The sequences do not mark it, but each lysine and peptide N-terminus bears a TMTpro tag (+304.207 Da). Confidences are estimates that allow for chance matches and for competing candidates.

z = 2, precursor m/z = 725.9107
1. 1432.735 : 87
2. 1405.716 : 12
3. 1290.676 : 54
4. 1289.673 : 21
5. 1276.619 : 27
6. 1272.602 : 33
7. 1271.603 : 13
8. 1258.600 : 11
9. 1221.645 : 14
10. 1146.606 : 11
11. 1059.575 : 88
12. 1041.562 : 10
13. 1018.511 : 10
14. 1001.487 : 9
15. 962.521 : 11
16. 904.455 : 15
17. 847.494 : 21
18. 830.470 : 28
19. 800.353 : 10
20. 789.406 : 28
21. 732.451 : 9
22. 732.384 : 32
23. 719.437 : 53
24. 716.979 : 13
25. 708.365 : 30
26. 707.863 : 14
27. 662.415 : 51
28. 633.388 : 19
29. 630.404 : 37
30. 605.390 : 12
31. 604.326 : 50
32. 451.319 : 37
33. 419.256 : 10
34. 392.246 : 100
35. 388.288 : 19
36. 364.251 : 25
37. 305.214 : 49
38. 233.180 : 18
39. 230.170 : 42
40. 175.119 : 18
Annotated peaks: 305.214 cleaved tag, 364.251 a1, 392.246 b1, 451.319 y1, 604.326 b3, 662.415 y3, 719.437 y4, 732.384 b4, 789.406 b5, 830.470 y5-NH3, 847.494 y5, 962.521 y6, 1041.562 y7-H2O, 1059.575 y7
Peptide call: SPDQGPNK, 0.99
Molecular formula: C50[13C]14H105N13[15N]4O20
Intensity explained: 51%
Precursor neutral mass: 1449.807 Da
Residues the ladder does not order: P6-N7

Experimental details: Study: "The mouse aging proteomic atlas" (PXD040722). Derived from Mus musculus. The protease here was trypsin. Data were collected on Orbitrap Fusion Lumos.